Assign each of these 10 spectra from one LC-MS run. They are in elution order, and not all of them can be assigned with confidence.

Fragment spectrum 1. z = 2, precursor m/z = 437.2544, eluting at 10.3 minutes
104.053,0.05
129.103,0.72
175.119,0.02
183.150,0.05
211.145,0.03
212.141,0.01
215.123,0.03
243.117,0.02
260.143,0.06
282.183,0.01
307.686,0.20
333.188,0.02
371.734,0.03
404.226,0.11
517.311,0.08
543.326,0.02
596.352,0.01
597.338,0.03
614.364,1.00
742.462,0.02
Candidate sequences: {"MKPLAGSR(+14.02)": "tentative"}
Precursor neutral mass: 872.494 Da
Annotated peaks:
104.053,0.05 immonium M
129.103,0.72 ?
175.119,0.02 ?
183.150,0.05 internal PL-CO
211.145,0.03 internal PL
212.141,0.01 ?
215.123,0.03 ?
243.117,0.02 b2-NH3
260.143,0.06 b2
282.183,0.01 internal PLA
307.686,0.20 y6^2+
333.188,0.02 y3
371.734,0.03 y7^2+
404.226,0.11 y4
517.311,0.08 y5
543.326,0.02 ?
596.352,0.01 y6-H2O
597.338,0.03 y6-NH3
614.364,1.00 y6
742.462,0.02 y7

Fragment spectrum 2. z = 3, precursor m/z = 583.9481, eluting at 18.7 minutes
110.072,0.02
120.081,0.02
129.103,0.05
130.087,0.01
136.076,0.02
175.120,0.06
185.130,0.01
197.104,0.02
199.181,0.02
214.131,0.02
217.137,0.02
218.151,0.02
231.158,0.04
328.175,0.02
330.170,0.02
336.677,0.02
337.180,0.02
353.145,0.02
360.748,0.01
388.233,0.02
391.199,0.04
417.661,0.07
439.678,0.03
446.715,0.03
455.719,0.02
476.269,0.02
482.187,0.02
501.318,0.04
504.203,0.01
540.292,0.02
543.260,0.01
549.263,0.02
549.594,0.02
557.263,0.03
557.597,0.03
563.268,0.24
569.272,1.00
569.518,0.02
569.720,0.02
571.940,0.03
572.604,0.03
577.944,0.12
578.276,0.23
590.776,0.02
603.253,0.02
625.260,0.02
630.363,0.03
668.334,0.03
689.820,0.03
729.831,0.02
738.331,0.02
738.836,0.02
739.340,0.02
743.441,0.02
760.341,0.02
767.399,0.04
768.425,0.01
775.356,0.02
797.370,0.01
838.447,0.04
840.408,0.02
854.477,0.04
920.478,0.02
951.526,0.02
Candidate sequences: {"GRNPQTGEEIEIAAAR plus a calcium ion in place of two protons (+37.947 Da), site not determined": "leaning"}
Precursor neutral mass: 1748.822 Da
Annotated peaks:
110.072,0.02 ?
120.081,0.02 ?
129.103,0.05 ?
130.087,0.01 ?
136.076,0.02 ?
175.120,0.06 y1
185.130,0.01 ?
197.104,0.02 b2-NH3
199.181,0.02 ?
214.131,0.02 b2
217.137,0.02 ?
218.151,0.02 ?
231.158,0.04 ?
328.175,0.02 b3
330.170,0.02 ?
336.677,0.02 ?
337.180,0.02 ?
353.145,0.02 ?
360.748,0.01 ?
388.233,0.02 y4
391.199,0.04 ?
417.661,0.07 ?
439.678,0.03 ?
446.715,0.03 y8-H2O^2+
455.719,0.02 y8^2+
476.269,0.02 ?
482.187,0.02 ?
501.318,0.04 y5
504.203,0.01 b9^2+
540.292,0.02 ?
543.260,0.01 ?
549.263,0.02 ?
549.594,0.02 ?
557.263,0.03 ?
557.597,0.03 ?
563.268,0.24 ?
569.272,1.00 ?
569.518,0.02 ?
569.720,0.02 ?
571.940,0.03 ?
572.604,0.03 ?
577.944,0.12 p-H2O^3+
578.276,0.23 p-NH3^3+
590.776,0.02 y11-NH3^2+
603.253,0.02 ?
625.260,0.02 b11^2+
630.363,0.03 y6
668.334,0.03 ?
689.820,0.03 ?
729.831,0.02 ?
738.331,0.02 ?
738.836,0.02 ?
739.340,0.02 ?
743.441,0.02 y7
760.341,0.02 y14-NH3^2+
767.399,0.04 ?
768.425,0.01 ?
775.356,0.02 ?
797.370,0.01 ?
838.447,0.04 ?
840.408,0.02 b8
854.477,0.04 ?
920.478,0.02 ?
951.526,0.02 ?

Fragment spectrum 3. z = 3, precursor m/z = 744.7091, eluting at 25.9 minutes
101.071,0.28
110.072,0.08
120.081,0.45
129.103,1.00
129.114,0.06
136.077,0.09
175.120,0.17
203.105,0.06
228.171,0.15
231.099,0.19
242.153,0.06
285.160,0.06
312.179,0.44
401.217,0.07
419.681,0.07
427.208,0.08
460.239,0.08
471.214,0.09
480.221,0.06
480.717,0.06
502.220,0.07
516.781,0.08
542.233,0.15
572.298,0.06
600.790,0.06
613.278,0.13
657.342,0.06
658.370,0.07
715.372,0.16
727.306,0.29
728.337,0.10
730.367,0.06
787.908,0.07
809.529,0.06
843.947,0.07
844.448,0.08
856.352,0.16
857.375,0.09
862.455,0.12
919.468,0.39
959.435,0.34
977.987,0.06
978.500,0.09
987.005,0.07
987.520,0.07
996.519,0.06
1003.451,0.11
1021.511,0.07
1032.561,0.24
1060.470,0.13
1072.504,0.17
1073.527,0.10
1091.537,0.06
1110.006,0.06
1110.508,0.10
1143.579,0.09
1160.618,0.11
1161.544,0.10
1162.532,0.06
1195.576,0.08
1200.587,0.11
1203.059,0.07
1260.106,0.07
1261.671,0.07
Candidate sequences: {"T(-18.01)PERDGYSAIQLGFGEKPER": "doubtful", "TPERD(-18.01)GYSAIQLGFGEKPER": "doubtful", "TPERDGYS(-18.01)AIQLGFGEKPER": "doubtful", "TPE(-18.01)RDGYSAIQLGFGEKPER": "doubtful"}
The doubt is over which residue is modified.
Precursor neutral mass: 2231.105 Da
Annotated peaks, taking the likeliest candidate:
101.071,0.28 immonium Q
110.072,0.08 ?
120.081,0.45 immonium F
129.103,1.00 ?
129.114,0.06 immonium R
136.077,0.09 immonium Y
175.120,0.17 y1
203.105,0.06 ?
228.171,0.15 ?
231.099,0.19 ?
242.153,0.06 ?
285.160,0.06 ?
312.179,0.44 ?
401.217,0.07 y3
419.681,0.07 ?
427.208,0.08 ?
460.239,0.08 y8^2+
471.214,0.09 b9-H2O^2+
480.221,0.06 b9^2+
480.717,0.06 ?
502.220,0.07 ?
516.781,0.08 y9^2+
542.233,0.15 ?
572.298,0.06 y10-NH3^2+
600.790,0.06 b11^2+
613.278,0.13 ?
657.342,0.06 b12^2+
658.370,0.07 y5
715.372,0.16 y6
727.306,0.29 ?
728.337,0.10 ?
730.367,0.06 ?
787.908,0.07 ?
809.529,0.06 ?
843.947,0.07 ?
844.448,0.08 y7-H2O
856.352,0.16 ?
857.375,0.09 ?
862.455,0.12 y7
919.468,0.39 y8
959.435,0.34 b9
977.987,0.06 ?
978.500,0.09 ?
987.005,0.07 ?
987.520,0.07 ?
996.519,0.06 ?
1003.451,0.11 ?
1021.511,0.07 ?
1032.561,0.24 y9
1060.470,0.13 ?
1072.504,0.17 b10
1073.527,0.10 ?
1091.537,0.06 ?
1110.006,0.06 ?
1110.508,0.10 ?
1143.579,0.09 y10-NH3
1160.618,0.11 y10
1161.544,0.10 ?
1162.532,0.06 ?
1195.576,0.08 ?
1200.587,0.11 b11
1203.059,0.07 ?
1260.106,0.07 ?
1261.671,0.07 ?

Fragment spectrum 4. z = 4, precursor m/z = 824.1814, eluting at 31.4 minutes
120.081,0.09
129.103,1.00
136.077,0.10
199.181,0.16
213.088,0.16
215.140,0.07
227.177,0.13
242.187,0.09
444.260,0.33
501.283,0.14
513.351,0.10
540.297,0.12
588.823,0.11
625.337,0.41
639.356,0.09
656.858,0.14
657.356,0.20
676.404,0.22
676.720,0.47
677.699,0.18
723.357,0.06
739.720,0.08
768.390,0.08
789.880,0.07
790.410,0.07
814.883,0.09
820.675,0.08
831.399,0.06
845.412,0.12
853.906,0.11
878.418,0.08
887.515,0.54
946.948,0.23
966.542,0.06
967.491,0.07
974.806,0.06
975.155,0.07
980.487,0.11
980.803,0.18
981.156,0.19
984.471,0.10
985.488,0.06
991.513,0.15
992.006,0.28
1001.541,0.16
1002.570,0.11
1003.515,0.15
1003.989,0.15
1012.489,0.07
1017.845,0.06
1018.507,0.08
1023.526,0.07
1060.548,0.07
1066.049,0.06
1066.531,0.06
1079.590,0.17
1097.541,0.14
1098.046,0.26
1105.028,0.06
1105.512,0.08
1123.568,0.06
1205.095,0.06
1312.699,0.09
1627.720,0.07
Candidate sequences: {"VLKPLDTFEQYKGMTTD(+14.02)PDVNPNYIRPK": "doubtful", "VLKPLD(+14.02)TFEQYKGMTTDPDVNPNYIRPK": "doubtful", "VLKPLDTFEQYK(+14.02)GMTTDPDVNPNYIRPK": "doubtful"}
The doubt is over which residue is modified.
Precursor neutral mass: 3292.696 Da
Annotated peaks, taking the likeliest candidate:
120.081,0.09 immonium F
129.103,1.00 y1-H2O
136.077,0.10 immonium Y
199.181,0.16 ?
213.088,0.16 ?
215.140,0.07 ?
227.177,0.13 ?
242.187,0.09 ?
444.260,0.33 y7^2+
501.283,0.14 y8^2+
513.351,0.10 y4
540.297,0.12 ?
588.823,0.11 ?
625.337,0.41 ?
639.356,0.09 ?
656.858,0.14 y11^2+
657.356,0.20 y11^2+ M+1
676.404,0.22 y5
676.720,0.47 ?
677.699,0.18 ?
723.357,0.06 ?
739.720,0.08 ?
768.390,0.08 ?
789.880,0.07 ?
790.410,0.07 ?
814.883,0.09 ?
820.675,0.08 ?
831.399,0.06 ?
845.412,0.12 ?
853.906,0.11 ?
878.418,0.08 ?
887.515,0.54 y7
946.948,0.23 ?
966.542,0.06 ?
967.491,0.07 ?
974.806,0.06 ?
975.155,0.07 ?
980.487,0.11 y17^2+
980.803,0.18 ?
981.156,0.19 ?
984.471,0.10 ?
985.488,0.06 ?
991.513,0.15 b17^2+
992.006,0.28 b17^2+ M+1
1001.541,0.16 y8
1002.570,0.11 ?
1003.515,0.15 ?
1003.989,0.15 ?
1012.489,0.07 ?
1017.845,0.06 ?
1018.507,0.08 ?
1023.526,0.07 ?
1060.548,0.07 ?
1066.049,0.06 ?
1066.531,0.06 ?
1079.590,0.17 ?
1097.541,0.14 b19^2+
1098.046,0.26 b19^2+ M+1
1105.028,0.06 ?
1105.512,0.08 ?
1123.568,0.06 ?
1205.095,0.06 ?
1312.699,0.09 y11
1627.720,0.07 ?

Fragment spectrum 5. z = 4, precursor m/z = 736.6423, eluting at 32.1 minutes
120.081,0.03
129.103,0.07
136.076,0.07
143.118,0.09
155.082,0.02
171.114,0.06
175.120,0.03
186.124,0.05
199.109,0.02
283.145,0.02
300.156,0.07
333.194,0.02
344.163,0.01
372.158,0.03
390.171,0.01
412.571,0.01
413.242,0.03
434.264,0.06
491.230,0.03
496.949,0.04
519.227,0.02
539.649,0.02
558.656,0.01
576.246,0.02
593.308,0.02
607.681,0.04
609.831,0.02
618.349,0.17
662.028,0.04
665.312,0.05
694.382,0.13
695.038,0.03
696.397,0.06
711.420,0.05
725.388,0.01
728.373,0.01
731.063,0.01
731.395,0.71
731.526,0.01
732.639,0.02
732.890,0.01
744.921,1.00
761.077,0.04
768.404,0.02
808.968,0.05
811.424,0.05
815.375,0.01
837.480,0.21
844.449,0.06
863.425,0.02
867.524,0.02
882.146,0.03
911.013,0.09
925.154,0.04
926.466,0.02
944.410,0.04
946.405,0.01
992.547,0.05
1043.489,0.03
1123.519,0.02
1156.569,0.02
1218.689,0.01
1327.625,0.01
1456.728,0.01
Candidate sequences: {"GIELVEAEPYFGKPGVPGVDRPPTQLR plus a sodium ion in place of a proton (+21.982 Da), site not determined": "fairly confident"}
Precursor neutral mass: 2942.540 Da
Annotated peaks:
120.081,0.03 immonium F
129.103,0.07 ?
136.076,0.07 immonium Y
143.118,0.09 a2
155.082,0.02 internal PG
171.114,0.06 b2
175.120,0.03 y1
186.124,0.05 internal GK
199.109,0.02 internal PT
283.145,0.02 ?
300.156,0.07 b3
333.194,0.02 internal FGK
344.163,0.01 ?
372.158,0.03 internal EPY-H2O
390.171,0.01 internal EPY
412.571,0.01 y11^3+
413.242,0.03 b4
434.264,0.06 y7^2+
491.230,0.03 ?
496.949,0.04 y14^3+
519.227,0.02 ?
539.649,0.02 y15^3+
558.656,0.01 y16^3+
576.246,0.02 ?
593.308,0.02 internal PYFGK
607.681,0.04 y17^3+
609.831,0.02 y11-NH3^2+
618.349,0.17 y11^2+
662.028,0.04 y18^3+
665.312,0.05 ?
694.382,0.13 y19^3+
695.038,0.03 ?
696.397,0.06 y13^2+
711.420,0.05 y6
725.388,0.01 ?
728.373,0.01 b13^2+
731.063,0.01 ?
731.395,0.71 ?
731.526,0.01 ?
732.639,0.02 ?
732.890,0.01 ?
744.921,1.00 y14^2+
761.077,0.04 y21^3+
768.404,0.02 ?
808.968,0.05 y15^2+
811.424,0.05 y22^3+
815.375,0.01 ?
837.480,0.21 y16^2+
844.449,0.06 y23^3+
863.425,0.02 b8
867.524,0.02 y7
882.146,0.03 y24^3+
911.013,0.09 y17^2+
925.154,0.04 y25^3+
926.466,0.02 ?
944.410,0.04 ?
946.405,0.01 ?
992.547,0.05 y18^2+
1043.489,0.03 ?
1123.519,0.02 b10
1156.569,0.02 ?
1218.689,0.01 ?
1327.625,0.01 b12
1456.728,0.01 ?

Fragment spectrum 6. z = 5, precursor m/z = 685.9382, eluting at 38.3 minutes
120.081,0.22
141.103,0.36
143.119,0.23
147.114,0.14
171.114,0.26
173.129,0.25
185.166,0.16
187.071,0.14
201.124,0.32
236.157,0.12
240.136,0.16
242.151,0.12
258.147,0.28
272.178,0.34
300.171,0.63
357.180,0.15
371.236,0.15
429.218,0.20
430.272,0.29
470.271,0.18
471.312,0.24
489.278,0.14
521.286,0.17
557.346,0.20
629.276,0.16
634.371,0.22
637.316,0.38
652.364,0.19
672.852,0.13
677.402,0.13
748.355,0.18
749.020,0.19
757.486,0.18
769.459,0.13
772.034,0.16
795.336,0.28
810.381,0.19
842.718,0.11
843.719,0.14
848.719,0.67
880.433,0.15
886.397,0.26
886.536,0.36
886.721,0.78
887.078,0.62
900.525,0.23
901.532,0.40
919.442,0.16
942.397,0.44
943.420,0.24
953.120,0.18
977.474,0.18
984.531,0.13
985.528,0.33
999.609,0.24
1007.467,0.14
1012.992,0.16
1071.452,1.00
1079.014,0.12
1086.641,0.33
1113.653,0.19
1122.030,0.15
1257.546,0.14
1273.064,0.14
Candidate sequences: none found
Precursor neutral mass: 3424.655 Da

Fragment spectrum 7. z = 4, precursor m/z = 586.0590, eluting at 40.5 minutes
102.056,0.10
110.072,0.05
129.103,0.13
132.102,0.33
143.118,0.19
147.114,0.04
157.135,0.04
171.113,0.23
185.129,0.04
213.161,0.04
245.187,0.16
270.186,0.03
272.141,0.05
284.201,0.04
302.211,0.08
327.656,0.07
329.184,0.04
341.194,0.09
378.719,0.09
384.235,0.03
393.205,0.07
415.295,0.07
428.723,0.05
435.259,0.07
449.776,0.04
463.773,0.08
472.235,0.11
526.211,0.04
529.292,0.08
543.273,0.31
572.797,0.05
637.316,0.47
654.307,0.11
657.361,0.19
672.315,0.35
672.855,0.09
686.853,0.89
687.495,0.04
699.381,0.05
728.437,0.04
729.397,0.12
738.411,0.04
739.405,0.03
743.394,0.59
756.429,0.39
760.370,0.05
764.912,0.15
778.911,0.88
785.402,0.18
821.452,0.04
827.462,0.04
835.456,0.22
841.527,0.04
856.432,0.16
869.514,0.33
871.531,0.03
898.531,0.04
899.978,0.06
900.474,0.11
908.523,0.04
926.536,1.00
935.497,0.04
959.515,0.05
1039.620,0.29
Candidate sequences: unidentified
Precursor neutral mass: 2340.207 Da

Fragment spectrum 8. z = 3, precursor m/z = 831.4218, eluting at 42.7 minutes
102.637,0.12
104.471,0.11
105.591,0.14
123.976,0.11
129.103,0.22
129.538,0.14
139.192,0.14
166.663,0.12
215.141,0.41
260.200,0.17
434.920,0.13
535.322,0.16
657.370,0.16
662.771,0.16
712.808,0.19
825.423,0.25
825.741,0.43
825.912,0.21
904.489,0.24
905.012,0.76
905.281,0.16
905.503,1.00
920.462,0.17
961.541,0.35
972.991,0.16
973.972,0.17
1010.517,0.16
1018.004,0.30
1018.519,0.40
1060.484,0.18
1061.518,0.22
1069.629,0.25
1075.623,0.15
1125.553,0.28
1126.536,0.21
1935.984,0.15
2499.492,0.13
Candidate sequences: {"ELGASPVGMPM(+15.99)SEVPEALQTGIIK with a sodium ion in place of a proton (+21.982 Da); the site is not settled": "doubtful"}
Precursor neutral mass: 2491.244 Da
Annotated peaks:
102.637,0.12 ?
104.471,0.11 ?
105.591,0.14 ?
123.976,0.11 ?
129.103,0.22 y1-H2O
129.538,0.14 ?
139.192,0.14 ?
166.663,0.12 ?
215.141,0.41 a2
260.200,0.17 y2
434.920,0.13 ?
535.322,0.16 y10^2+
657.370,0.16 ?
662.771,0.16 ?
712.808,0.19 ?
825.423,0.25 p-H2O^3+
825.741,0.43 p-NH3^3+
825.912,0.21 y15^2+
904.489,0.24 ?
905.012,0.76 ?
905.281,0.16 ?
905.503,1.00 ?
920.462,0.17 ?
961.541,0.35 ?
972.991,0.16 ?
973.972,0.17 ?
1010.517,0.16 ?
1018.004,0.30 y19^2+
1018.519,0.40 ?
1060.484,0.18 ?
1061.518,0.22 y20^2+
1069.629,0.25 y10
1075.623,0.15 ?
1125.553,0.28 y22^2+
1126.536,0.21 ?
1935.984,0.15 ?
2499.492,0.13 ?

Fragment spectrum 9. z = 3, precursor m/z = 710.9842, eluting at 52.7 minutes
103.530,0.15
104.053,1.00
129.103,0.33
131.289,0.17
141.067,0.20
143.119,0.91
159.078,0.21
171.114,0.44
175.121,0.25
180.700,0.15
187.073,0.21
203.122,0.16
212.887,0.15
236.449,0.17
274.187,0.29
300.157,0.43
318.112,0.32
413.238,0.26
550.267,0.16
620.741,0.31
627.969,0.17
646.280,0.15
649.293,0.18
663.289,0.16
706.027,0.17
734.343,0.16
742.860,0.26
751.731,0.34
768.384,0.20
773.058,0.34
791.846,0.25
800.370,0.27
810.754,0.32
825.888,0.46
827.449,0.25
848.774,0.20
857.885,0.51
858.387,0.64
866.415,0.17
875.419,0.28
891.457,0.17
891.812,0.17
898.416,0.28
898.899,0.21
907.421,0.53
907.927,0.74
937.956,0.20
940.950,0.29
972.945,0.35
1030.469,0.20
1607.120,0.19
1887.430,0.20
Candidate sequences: {"ADMVDDAELLELVEM(+15.99)EVR and a calcium ion in place of two protons (+37.947 Da), position not fixed by the fragments": "fairly confident"}
Precursor neutral mass: 2129.931 Da
Annotated peaks:
103.530,0.15 ?
104.053,1.00 immonium M
129.103,0.33 ?
131.289,0.17 ?
141.067,0.20 ?
143.119,0.91 ?
159.078,0.21 a2
171.114,0.44 ?
175.121,0.25 y1
180.700,0.15 ?
187.073,0.21 b2
203.122,0.16 ?
212.887,0.15 ?
236.449,0.17 ?
274.187,0.29 y2
300.157,0.43 ?
318.112,0.32 b3
413.238,0.26 ?
550.267,0.16 y4
620.741,0.31 ?
627.969,0.17 ?
646.280,0.15 ?
649.293,0.18 ?
663.289,0.16 ?
706.027,0.17 ?
734.343,0.16 y12-NH3^2+
742.860,0.26 y12^2+
751.731,0.34 ?
768.384,0.20 ?
773.058,0.34 ?
791.846,0.25 y13-NH3^2+
800.370,0.27 y13^2+
810.754,0.32 ?
825.888,0.46 y14-CH4SO^2+
827.449,0.25 ?
848.774,0.20 ?
857.885,0.51 y14^2+
858.387,0.64 y14^2+ M+1
866.415,0.17 ?
875.419,0.28 y15-CH4SO^2+
891.457,0.17 y7
891.812,0.17 ?
898.416,0.28 y15-H2O^2+
898.899,0.21 y15-NH3^2+
907.421,0.53 y15^2+
907.927,0.74 y15^2+ M+1
937.956,0.20 ?
940.950,0.29 ?
972.945,0.35 y16^2+
1030.469,0.20 y17^2+
1607.120,0.19 ?
1887.430,0.20 ?

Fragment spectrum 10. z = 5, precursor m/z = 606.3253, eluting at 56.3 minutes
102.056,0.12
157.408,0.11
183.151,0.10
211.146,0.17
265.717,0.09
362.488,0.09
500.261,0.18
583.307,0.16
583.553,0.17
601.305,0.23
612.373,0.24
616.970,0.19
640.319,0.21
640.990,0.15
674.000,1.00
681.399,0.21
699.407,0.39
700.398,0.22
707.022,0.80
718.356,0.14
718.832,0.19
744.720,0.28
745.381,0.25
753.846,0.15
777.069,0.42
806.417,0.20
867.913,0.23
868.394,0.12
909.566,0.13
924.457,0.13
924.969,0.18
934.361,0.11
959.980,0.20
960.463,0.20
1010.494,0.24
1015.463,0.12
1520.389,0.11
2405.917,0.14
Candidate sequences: {"KVALAESPLVTALDLAAAVAGAGAEVTGGNPR with a calcium ion in place of two protons (+37.947 Da); the site is not settled": "tentative"}
Precursor neutral mass: 3026.590 Da
Annotated peaks:
102.056,0.12 immonium E
157.408,0.11 ?
183.151,0.10 ?
211.146,0.17 b2-NH3
265.717,0.09 ?
362.488,0.09 ?
500.261,0.18 y5
583.307,0.16 y6-H2O
583.553,0.17 ?
601.305,0.23 y6
612.373,0.24 b6
616.970,0.19 ?
640.319,0.21 ?
640.990,0.15 ?
674.000,1.00 ?
681.399,0.21 b7-H2O
699.407,0.39 b7
700.398,0.22 ?
707.022,0.80 ?
718.356,0.14 ?
718.832,0.19 ?
744.720,0.28 ?
745.381,0.25 ?
753.846,0.15 y17^2+
777.069,0.42 ?
806.417,0.20 ?
867.913,0.23 y19^2+
868.394,0.12 ?
909.566,0.13 ?
924.457,0.13 y20^2+
924.969,0.18 ?
934.361,0.11 ?
959.980,0.20 y21^2+
960.463,0.20 ?
1010.494,0.24 y22^2+
1015.463,0.12 ?
1520.389,0.11 ?
2405.917,0.14 ?

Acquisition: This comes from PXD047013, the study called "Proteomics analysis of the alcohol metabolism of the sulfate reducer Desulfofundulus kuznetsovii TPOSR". The sample comes from Desulfofundulus sp. TPOSR. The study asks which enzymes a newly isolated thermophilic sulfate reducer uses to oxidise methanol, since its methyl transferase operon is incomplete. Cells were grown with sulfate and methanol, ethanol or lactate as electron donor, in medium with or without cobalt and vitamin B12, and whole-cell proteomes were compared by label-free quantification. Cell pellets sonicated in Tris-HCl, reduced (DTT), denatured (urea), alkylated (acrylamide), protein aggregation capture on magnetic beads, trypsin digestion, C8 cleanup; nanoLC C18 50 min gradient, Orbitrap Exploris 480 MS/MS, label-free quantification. Experimental condition: strain: TPOSR (DSM 110707); genome: GCF_011393055.1; material: cells; treatment: lactate (20 mM) as electron donor; time: mid-exponential phase. The proteins were cleaved with trypsin. Fragmentation was carried out by HCD, with Orbitrap Exploris 480 as the instrument.